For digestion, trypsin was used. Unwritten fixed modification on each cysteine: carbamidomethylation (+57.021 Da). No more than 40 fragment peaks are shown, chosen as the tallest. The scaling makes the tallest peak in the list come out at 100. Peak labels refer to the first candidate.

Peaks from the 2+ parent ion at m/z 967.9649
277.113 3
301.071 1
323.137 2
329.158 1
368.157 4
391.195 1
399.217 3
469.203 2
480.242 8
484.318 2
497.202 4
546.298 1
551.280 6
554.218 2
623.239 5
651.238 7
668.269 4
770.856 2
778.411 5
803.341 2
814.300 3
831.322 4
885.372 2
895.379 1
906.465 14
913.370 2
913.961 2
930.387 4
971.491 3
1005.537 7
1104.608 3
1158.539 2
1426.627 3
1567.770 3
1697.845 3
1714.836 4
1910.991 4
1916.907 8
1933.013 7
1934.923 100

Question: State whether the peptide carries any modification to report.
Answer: Negative.

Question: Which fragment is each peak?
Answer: 368.157 b(3), 480.242 y(4), 497.202 b(4), 551.280 y(5), 554.218 b(5), 651.238 b(6)-NH3, 668.269 b(6), 778.411 y(7), 814.300 b(7)-NH3, 831.322 b(7), 906.465 y(9), 913.370 b(8)-NH3, 930.387 b(8), 1005.537 y(10), 1104.608 y(11), 1567.770 y(15), 1697.845 y(16)-NH3, 1714.836 y(16), 1934.923 p

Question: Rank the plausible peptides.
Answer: YGFEGNYVVGANIAGFEK
Confidence: 99%